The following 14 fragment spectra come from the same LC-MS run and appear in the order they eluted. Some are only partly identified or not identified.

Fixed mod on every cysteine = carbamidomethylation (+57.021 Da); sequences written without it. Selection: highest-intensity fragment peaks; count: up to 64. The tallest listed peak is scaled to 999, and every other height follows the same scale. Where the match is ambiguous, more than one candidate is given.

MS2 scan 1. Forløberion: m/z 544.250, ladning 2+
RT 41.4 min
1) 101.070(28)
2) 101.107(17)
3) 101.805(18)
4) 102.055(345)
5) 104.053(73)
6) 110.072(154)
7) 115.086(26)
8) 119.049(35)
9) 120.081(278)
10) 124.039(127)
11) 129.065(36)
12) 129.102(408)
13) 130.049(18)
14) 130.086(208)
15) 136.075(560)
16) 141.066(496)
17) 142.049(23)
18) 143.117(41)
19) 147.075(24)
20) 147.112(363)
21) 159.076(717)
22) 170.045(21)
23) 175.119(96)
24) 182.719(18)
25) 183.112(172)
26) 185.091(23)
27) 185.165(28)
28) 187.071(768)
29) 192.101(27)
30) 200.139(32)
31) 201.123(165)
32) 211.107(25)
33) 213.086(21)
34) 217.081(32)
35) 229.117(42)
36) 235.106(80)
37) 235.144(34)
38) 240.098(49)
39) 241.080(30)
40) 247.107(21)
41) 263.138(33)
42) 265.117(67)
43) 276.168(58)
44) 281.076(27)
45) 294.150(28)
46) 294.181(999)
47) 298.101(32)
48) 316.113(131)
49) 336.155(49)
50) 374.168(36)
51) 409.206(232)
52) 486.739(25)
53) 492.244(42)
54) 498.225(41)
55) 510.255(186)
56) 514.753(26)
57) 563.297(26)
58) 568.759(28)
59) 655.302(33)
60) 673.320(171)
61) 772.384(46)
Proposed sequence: GEEVYTN(deam)FK
Posterior probability: 99%
Not ruled out: none
PTMs: deamidation on N7
Fragment matches: y1 at 147.112, y2 at 294.181, y3 at 409.206, y4 at 510.255, y5 at 673.320, y6 at 772.384, b2 at 187.071, b3 at 316.113, y1-H2O at 129.102, y1-NH3 at 130.086, y2-H2O at 276.168, y4-H2O at 492.244, y5-H2O at 655.302, b3-H2O at 298.101, a2 at 159.076, int. EV-CO at 201.123, int. EV-H2O at 211.107, int. TN(deam) at 217.081, int. EV at 229.117, int. VY-CO at 235.144, int. YT-H2O at 247.107, int. VY at 263.138, int. YT at 265.117, imm K at 101.107, imm E at 102.055, imm F at 120.081, imm Y at 136.075

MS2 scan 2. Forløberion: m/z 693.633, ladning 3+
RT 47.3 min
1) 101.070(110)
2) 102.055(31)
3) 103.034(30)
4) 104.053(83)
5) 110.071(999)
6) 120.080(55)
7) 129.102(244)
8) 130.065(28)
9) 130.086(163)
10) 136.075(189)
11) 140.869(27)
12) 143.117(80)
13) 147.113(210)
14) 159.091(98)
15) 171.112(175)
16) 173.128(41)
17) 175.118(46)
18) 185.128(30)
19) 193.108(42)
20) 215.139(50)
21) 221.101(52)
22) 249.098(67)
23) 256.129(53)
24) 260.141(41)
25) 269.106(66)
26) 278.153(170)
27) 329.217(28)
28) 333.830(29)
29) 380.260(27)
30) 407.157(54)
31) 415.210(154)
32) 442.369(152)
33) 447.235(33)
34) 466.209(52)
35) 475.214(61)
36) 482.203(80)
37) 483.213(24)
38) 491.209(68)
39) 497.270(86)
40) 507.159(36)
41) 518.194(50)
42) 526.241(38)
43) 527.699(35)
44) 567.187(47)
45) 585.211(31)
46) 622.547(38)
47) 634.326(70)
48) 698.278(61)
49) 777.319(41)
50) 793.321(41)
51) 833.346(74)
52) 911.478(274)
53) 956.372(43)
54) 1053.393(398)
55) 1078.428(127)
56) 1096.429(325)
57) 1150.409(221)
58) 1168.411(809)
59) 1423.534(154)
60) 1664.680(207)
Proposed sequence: LGSSSNWAPDDPSAIQHMK and a calcium ion in place of two protons (+37.947 Da), position not fixed by the fragments
Posterior probability: 40%
Not ruled out: none
Fragment matches: y1 at 147.113, y2 at 278.153, y3 at 415.210, y8 at 911.478, b2 at 171.112, b10 at 1053.393, b11 at 1168.411, b14 at 1423.534, b16 at 1664.680, y1-H2O at 129.102, y1-NH3 at 130.086, y2-H2O at 260.141, y4-NH3 at 526.241, y8-H2O 2+ at 447.235, b11-H2O at 1150.409, a2 at 143.117, int. AI at 185.128, int. PSA at 256.129, int. HM at 269.106, int. PSAIQ at 497.270, int. PSAIQH at 634.326, imm Q at 101.070, imm M at 104.053, imm H at 110.071, imm W at 159.091

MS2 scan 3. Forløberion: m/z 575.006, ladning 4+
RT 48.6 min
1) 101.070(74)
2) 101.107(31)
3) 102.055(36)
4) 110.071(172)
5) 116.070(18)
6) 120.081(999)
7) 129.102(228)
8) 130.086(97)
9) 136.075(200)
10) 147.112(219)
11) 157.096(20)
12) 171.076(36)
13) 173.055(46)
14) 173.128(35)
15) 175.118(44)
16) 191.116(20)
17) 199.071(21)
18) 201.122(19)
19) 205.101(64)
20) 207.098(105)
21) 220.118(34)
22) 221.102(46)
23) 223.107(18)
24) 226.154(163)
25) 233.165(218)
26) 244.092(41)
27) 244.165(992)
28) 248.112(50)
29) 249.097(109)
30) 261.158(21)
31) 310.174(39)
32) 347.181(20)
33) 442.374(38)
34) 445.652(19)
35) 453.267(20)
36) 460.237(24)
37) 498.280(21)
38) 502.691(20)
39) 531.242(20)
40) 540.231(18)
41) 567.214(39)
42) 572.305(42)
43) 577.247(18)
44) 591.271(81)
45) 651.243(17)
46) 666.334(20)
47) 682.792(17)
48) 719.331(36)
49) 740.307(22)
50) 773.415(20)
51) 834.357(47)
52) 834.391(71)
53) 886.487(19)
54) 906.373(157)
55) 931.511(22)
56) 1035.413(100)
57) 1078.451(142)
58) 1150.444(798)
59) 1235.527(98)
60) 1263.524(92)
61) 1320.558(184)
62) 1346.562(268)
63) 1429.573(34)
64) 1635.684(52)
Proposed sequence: FIQHVQDEDLTVDGAMTDPK + a calcium ion in place of two protons (+37.947 Da) (site open)
Posterior probability: 90%
Not ruled out: none
Fragment matches: y1 at 147.112, y2 at 244.165, y4 at 460.237, y5 at 591.271, y7 at 719.331, y8 at 834.357, b2 at 261.158, b7 at 906.373, b8 at 1035.413, b9 at 1150.444, b10 at 1263.524, b11 2+ at 682.792, b14 at 1635.684, y1-H2O at 129.102, y1-NH3 at 130.086, y2-H2O at 226.154, b9-NH3 2+ at 567.214, b11-H2O at 1346.562, a2 at 233.165, a10 at 1235.527, int. DG at 173.055, int. TV-CO at 173.128, int. TV at 201.122, int. DGA at 244.092, imm Q at 101.070, imm K at 101.107, imm E at 102.055, imm H at 110.071, imm F at 120.081

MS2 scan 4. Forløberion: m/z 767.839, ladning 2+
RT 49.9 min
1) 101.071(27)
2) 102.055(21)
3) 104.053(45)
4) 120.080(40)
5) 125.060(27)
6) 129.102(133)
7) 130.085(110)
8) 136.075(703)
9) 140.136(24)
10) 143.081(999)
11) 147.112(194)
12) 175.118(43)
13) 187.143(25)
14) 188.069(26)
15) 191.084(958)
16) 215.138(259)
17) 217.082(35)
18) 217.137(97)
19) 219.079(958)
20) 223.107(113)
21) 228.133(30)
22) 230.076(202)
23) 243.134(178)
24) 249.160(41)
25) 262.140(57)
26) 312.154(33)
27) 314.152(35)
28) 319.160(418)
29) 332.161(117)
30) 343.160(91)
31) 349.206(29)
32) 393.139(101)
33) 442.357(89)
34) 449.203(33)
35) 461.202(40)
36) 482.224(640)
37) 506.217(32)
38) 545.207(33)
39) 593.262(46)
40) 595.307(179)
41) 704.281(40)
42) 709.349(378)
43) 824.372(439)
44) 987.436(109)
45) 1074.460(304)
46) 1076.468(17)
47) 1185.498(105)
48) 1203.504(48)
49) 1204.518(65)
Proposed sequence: SMIESYN(deam)NLYGDK
Posterior probability: 95%
Not ruled out: none
PTMs: deamidation on N7
Fragment matches: y1 at 147.112, y2 at 262.140, y3 at 319.160, y4 at 482.224, y5 at 595.307, y6 at 709.349, y7 at 824.372, y8 at 987.436, y9 at 1074.460, y10 at 1203.504, b2 at 219.079, b3 at 332.161, b4 at 461.202, y1-H2O at 129.102, y1-NH3 at 130.085, y10-H2O at 1185.498, y10-H2O 2+ at 593.262, b3-H2O at 314.152, a2 at 191.084, int. IE-CO at 215.138, int. ES at 217.082, int. NL at 228.133, int. N(deam)N at 230.076, int. IE at 243.134, int. N(deam)NL at 343.160, int. YN(deam)N at 393.139, int. LYGD at 449.203, imm E at 102.055, imm M at 104.053, imm Y at 136.075, y10 M+1 at 1204.518

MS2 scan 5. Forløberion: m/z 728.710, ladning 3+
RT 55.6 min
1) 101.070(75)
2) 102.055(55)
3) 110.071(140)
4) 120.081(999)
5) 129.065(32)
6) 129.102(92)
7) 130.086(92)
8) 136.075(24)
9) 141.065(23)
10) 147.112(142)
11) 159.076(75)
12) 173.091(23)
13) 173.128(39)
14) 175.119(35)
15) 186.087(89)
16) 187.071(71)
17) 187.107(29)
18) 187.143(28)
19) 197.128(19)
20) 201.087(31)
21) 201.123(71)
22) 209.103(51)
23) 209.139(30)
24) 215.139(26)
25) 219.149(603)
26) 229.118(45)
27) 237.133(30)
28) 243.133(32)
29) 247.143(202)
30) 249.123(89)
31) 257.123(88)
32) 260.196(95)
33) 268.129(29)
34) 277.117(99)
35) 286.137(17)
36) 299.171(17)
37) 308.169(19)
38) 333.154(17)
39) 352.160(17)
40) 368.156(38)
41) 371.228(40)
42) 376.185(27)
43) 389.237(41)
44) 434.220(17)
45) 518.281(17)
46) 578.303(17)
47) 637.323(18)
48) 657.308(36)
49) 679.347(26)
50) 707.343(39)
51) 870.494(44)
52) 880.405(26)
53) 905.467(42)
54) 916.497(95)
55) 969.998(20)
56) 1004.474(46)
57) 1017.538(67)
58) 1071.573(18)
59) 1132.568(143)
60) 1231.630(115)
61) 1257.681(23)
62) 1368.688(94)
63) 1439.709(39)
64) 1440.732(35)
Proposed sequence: VFEAGQIAHVDTPSTLEEIK
Posterior probability: 99%
Not ruled out: none
PTMs: none
Fragment matches: y1 at 147.112, y2 at 260.196, y3 at 389.237, y4 at 518.281, y8 at 916.497, y9 at 1017.538, y10 at 1132.568, y11 at 1231.630, y12 at 1368.688, b2 at 247.143, b3 at 376.185, y1-H2O at 129.102, y1-NH3 at 130.086, y3-H2O at 371.228, a2 at 219.149, int. AG at 129.065, int. EA-CO at 173.091, int. GQ at 186.087, int. TL-CO at 187.143, int. TL-H2O at 197.128, int. EA at 201.087, int. AH at 209.103, int. HV-CO at 209.139, int. TL at 215.139, int. HV at 237.133, int. LE at 243.133, int. FE-CO at 249.123, int. AGQ at 257.123, int. TPS-H2O at 268.129, int. FE at 277.117, int. TPS at 286.137, int. GQI at 299.171, int. AHV at 308.169, int. HVD at 352.160, int. PSTLEE at 657.308, imm Q at 101.070, imm E at 102.055, imm H at 110.071, imm F at 120.081

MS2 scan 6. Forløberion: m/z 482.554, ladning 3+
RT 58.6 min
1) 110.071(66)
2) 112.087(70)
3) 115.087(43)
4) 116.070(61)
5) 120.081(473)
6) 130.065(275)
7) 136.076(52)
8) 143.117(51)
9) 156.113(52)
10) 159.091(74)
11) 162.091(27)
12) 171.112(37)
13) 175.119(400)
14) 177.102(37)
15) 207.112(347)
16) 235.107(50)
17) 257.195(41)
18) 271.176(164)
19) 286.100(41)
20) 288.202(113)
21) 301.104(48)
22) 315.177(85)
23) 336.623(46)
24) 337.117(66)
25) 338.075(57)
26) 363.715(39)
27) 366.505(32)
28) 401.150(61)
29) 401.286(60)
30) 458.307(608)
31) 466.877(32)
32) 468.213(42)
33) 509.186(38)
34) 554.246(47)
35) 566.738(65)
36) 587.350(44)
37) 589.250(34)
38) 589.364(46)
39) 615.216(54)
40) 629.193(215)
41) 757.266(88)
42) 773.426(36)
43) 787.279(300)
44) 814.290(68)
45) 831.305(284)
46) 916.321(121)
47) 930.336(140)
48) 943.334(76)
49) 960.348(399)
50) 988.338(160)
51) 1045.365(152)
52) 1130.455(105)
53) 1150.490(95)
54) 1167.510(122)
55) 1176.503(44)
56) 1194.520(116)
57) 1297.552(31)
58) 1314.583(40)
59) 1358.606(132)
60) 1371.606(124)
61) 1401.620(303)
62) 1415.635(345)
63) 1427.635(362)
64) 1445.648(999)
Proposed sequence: no reliable match

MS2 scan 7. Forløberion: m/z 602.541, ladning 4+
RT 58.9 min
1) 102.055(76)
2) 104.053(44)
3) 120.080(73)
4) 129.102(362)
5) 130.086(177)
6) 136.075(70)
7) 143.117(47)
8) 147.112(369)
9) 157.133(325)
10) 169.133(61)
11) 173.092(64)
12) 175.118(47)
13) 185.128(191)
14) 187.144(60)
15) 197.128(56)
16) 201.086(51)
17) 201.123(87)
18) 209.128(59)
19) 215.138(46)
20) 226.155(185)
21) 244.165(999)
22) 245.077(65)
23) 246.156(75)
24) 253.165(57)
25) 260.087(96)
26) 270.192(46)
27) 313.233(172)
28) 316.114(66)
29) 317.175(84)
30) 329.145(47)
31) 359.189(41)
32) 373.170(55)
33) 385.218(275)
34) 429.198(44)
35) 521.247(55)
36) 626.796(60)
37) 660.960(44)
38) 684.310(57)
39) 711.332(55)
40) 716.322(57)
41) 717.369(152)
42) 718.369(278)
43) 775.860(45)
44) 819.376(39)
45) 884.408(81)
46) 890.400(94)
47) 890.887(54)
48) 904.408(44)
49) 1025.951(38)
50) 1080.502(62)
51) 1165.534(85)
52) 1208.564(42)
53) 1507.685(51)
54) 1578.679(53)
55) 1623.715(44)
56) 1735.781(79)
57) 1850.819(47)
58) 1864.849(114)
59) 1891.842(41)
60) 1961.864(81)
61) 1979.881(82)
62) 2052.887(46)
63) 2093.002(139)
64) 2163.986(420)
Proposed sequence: LAEDIAGGLMVTAPAESDLRDPK with a calcium ion in place of two protons (+37.947 Da); the site is not settled
Posterior probability: 40%
Not ruled out: none
Fragment matches: y1 at 147.112, y2 at 244.165, y3 at 359.189, b2 at 185.128, b4 at 429.198, b21 at 2163.986, y1-H2O at 129.102, y1-NH3 at 130.086, y2-H2O at 226.155, a2 at 157.133, int. AED at 316.114, int. DLR at 385.218, imm E at 102.055, imm M at 104.053

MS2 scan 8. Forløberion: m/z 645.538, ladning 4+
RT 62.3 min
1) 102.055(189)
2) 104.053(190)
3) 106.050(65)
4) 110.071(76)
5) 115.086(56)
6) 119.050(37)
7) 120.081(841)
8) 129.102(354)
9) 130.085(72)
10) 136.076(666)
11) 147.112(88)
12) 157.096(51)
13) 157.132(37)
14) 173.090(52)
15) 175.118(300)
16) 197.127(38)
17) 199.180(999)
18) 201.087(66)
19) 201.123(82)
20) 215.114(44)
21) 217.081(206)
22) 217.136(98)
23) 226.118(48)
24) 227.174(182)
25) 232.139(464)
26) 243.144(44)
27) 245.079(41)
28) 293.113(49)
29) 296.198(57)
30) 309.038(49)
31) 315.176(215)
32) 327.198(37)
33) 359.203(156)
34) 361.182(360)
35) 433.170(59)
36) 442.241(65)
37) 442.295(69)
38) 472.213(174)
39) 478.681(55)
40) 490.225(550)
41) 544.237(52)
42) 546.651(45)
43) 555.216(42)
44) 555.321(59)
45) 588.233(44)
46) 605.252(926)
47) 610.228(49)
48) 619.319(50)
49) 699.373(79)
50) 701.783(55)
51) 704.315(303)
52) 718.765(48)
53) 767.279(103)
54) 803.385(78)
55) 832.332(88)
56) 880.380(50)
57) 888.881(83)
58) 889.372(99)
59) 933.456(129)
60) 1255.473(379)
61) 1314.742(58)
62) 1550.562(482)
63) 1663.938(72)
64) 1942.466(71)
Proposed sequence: LINKDDAYMIFPSDDVVDEEGR, carrying a calcium ion in place of two protons (+37.947 Da) at an undetermined site
Posterior probability: 90%
Not ruled out: none
Fragment matches: y1 at 175.118, y2 at 232.139, y3 at 361.182, y4 at 490.225, y5 at 605.252, y6 at 704.315, y7 at 803.385, y8 2+ at 478.681, y11 at 1255.473, y12 2+ at 701.783, b2 at 227.174, b6 at 699.373, b8 at 933.456, b15 2+ at 888.881, y2-NH3 at 215.114, y4-H2O at 472.213, y5-NH3 at 588.233, a2 at 199.180, int. NK at 243.144, imm E at 102.055, imm M at 104.053, imm F at 120.081, imm Y at 136.076

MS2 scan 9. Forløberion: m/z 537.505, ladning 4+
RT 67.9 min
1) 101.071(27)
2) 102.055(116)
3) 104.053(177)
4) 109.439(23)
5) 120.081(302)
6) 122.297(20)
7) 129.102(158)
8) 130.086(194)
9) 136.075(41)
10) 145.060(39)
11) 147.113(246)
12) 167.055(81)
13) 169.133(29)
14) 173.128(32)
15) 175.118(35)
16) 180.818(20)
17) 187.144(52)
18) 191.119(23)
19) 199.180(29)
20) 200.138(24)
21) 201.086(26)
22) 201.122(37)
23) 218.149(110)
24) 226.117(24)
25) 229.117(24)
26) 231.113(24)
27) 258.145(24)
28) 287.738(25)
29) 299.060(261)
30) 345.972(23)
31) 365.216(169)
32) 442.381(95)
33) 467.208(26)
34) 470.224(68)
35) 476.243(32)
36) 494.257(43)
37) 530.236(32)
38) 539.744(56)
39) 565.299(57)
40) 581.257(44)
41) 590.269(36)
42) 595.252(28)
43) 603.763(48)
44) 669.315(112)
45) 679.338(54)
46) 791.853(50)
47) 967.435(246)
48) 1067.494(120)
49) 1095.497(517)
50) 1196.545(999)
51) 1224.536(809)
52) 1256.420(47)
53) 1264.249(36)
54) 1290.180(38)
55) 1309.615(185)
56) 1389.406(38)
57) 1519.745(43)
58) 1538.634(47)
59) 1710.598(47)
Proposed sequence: GSTILSLQEQEIMNAEFAK plus a calcium ion in place of two protons (+37.947 Da), site not determined
Posterior probability: 90%
Not ruled out: none
Fragment matches: y1 at 147.113, y2 at 218.149, y3 at 365.216, y4 at 494.257, y5 at 565.299, y6 at 679.338, b2 at 145.060, b9 at 967.435, b10 at 1095.497, b11 at 1224.536, y1-H2O at 129.102, y1-NH3 at 130.086, y2-H2O at 200.138, y2-NH3 at 201.122, y4-H2O at 476.243, a10 at 1067.494, a11 at 1196.545, int. AE at 201.086, imm Q at 101.071, imm E at 102.055, imm M at 104.053, imm F at 120.081

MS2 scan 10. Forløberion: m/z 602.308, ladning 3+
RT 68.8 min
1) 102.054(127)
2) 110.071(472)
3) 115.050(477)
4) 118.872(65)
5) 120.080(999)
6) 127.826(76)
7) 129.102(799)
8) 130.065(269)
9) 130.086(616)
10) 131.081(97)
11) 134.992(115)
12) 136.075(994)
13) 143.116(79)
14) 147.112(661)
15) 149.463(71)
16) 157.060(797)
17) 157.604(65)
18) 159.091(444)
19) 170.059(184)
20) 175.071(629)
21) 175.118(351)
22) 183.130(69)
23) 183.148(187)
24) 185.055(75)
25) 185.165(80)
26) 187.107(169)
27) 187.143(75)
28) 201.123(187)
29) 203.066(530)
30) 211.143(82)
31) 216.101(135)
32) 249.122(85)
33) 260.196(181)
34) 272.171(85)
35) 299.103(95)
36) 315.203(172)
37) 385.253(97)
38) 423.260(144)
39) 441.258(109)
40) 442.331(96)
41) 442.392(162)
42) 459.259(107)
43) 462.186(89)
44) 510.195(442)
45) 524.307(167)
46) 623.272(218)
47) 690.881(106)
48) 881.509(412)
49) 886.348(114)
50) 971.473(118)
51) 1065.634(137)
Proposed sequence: SDVN(deam)GEHALPLFTYLK
Posterior probability: 90%
Not ruled out: none
PTMs: deamidation on N4
Fragment matches: y1 at 147.112, y2 at 260.196, y3 at 423.260, y4 at 524.307, y7 at 881.509, y7 2+ at 441.258, y9 at 1065.634, b2 at 203.066, y1-H2O at 129.102, y1-NH3 at 130.086, b2-H2O at 185.055, a2 at 175.071, int. LP-CO at 183.148, int. LP at 211.143, int. FT at 249.122, int. PLFT at 459.259, imm E at 102.054, imm H at 110.071, imm F at 120.080, imm Y at 136.075

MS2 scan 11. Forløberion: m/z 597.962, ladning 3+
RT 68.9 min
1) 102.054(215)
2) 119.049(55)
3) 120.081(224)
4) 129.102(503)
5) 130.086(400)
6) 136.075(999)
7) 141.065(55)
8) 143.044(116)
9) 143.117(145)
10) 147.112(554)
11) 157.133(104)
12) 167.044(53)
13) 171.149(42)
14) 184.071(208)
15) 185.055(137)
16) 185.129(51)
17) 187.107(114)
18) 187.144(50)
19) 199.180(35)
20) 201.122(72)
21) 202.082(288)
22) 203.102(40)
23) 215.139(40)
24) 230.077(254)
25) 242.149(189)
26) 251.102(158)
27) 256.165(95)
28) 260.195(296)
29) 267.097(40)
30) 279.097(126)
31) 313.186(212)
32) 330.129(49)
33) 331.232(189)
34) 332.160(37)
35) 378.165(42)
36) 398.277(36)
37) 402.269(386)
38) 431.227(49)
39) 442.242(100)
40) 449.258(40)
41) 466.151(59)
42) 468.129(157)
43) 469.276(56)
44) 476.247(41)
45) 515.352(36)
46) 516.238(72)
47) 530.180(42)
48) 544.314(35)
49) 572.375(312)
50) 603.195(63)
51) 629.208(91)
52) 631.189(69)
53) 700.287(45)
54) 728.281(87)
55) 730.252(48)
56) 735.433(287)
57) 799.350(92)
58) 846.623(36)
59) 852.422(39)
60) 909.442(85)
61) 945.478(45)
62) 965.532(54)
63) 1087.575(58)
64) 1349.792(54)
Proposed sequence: NDVDYVVTEYGIAALK and a sodium ion in place of a proton (+21.982 Da), position not fixed by the fragments
Posterior probability: 90%
Not ruled out: none
Fragment matches: y1 at 147.112, y2 at 260.195, y3 at 331.232, y4 at 402.269, y5 at 515.352, y6 at 572.375, y7 at 735.433, y9 at 965.532, b2 at 230.077, b4 at 466.151, b5 at 629.208, b6 at 728.281, y1-H2O at 129.102, y1-NH3 at 130.086, a2 at 202.082, a6 at 700.287, int. IA-CO at 157.133, int. IA at 185.129, int. VT at 201.122, int. GIA at 242.149, int. IAA at 256.165, int. GIAA at 313.186, imm E at 102.054, imm Y at 136.075

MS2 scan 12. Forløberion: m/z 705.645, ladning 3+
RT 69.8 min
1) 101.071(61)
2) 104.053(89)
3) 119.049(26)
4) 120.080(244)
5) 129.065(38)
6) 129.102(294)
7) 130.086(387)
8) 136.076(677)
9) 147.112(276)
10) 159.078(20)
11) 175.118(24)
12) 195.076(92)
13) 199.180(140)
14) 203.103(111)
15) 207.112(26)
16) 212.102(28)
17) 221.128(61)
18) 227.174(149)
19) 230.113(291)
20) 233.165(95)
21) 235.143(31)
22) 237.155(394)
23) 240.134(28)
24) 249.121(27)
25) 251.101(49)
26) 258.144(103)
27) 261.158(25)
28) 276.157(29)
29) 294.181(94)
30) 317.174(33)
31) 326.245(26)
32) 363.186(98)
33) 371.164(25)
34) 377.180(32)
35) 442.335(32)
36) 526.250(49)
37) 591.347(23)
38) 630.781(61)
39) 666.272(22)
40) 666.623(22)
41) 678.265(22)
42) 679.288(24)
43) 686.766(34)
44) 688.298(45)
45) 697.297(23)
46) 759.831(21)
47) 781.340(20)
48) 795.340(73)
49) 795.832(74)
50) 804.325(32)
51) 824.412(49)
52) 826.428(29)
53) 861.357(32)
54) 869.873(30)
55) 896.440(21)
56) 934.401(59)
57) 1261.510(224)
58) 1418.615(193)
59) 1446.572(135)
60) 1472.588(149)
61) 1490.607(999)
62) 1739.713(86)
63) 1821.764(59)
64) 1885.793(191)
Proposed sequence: TQFIEQFINESDVYSEK and a calcium ion in place of two protons (+37.947 Da), position not fixed by the fragments
Posterior probability: 40%
Not ruled out: none
Fragment matches: y1 at 147.112, y2 at 276.157, y3 at 363.186, y4 at 526.250, y14 2+ at 869.873, b2 at 230.113, b3 at 377.180, b12 at 1490.607, y1-H2O at 129.102, y1-NH3 at 130.086, y2-H2O at 258.144, y13-H2O 2+ at 804.325, y14-NH3 2+ at 861.357, y15-H2O 2+ at 934.401, b2-H2O at 212.102, b12-H2O at 1472.588, b15-H2O at 1821.764, int. FI-CO at 233.165, int. YS at 251.101, int. FI at 261.158, imm Q at 101.071, imm F at 120.080, imm Y at 136.076

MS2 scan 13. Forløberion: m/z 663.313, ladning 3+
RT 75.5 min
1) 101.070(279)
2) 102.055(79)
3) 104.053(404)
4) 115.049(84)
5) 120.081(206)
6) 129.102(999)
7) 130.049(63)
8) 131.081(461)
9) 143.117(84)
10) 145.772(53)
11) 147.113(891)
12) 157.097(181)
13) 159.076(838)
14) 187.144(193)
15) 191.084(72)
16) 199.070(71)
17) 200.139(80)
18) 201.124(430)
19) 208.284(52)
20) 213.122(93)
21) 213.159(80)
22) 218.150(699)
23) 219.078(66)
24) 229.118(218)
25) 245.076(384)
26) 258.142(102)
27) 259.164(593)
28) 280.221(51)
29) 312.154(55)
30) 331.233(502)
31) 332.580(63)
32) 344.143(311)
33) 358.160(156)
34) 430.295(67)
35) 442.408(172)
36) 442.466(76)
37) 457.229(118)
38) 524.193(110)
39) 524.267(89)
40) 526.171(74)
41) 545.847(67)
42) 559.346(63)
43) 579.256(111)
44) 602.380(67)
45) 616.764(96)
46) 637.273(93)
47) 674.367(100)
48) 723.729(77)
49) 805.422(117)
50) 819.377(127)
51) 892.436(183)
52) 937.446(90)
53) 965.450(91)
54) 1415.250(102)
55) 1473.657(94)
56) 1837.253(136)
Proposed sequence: TGVEDIVTQMSMDEVLAK plus a sodium ion in place of a proton (+21.982 Da), site not determined
Posterior probability: 90%
Not ruled out: none
Fragment matches: y1 at 147.113, y2 at 218.150, y3 at 331.233, y4 at 430.295, y5 at 559.346, y6 at 674.367, y7 at 805.422, y8 at 892.436, b2 at 159.076, b3 at 258.142, b5 at 524.193, b6 at 637.273, b9 at 965.450, y1-H2O at 129.102, y2-H2O at 200.139, y2-NH3 at 201.124, b8-H2O at 819.377, a2 at 131.081, int. GV at 157.097, int. MS-CO at 191.084, int. IV at 213.159, int. MS at 219.078, int. DI at 229.118, int. DE at 245.076, int. DEV at 344.143, int. DEVL at 457.229, imm Q at 101.070, imm E at 102.055, imm M at 104.053

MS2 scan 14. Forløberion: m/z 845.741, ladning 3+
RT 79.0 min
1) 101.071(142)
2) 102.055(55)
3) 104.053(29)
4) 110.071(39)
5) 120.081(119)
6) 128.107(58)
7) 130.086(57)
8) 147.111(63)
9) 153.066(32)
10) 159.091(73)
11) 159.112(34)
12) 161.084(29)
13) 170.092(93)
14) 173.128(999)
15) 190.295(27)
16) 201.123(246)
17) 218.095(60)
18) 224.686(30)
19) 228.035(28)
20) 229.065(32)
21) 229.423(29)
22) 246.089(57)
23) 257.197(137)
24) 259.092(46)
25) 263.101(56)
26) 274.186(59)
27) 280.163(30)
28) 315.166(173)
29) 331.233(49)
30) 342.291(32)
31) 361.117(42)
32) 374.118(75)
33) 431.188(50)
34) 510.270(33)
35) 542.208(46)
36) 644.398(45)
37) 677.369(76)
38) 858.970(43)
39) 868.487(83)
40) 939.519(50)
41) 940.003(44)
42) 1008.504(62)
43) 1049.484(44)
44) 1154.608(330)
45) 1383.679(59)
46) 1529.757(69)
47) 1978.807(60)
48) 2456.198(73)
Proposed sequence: TVNMDEESVDFISQASHALEAIK with an M+1 precursor
Posterior probability: 90%
Not ruled out: none
PTMs: none
Fragment matches: y1 at 147.111, y3 at 331.233, y6 at 644.398, y8 at 868.487, y9 at 939.519, y11 at 1154.608, b2 at 201.123, b3 at 315.166, y1-NH3 at 130.086, a2 at 173.128, int. NM-CO at 218.095, int. NM at 246.089, int. EE at 259.092, int. DF at 263.101, int. NMD at 361.117, int. DEE at 374.118, imm Q at 101.071, imm E at 102.055, imm M at 104.053, imm H at 110.071, imm F at 120.081

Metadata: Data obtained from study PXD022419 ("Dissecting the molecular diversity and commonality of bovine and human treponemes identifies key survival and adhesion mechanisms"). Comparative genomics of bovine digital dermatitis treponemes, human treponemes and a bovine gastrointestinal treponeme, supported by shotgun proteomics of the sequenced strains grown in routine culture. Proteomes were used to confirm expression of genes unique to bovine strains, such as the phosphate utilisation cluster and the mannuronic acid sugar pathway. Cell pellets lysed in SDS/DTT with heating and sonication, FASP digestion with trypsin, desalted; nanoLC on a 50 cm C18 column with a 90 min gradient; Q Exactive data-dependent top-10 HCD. Digestion was done with trypsin. Source instrument: Q Exactive.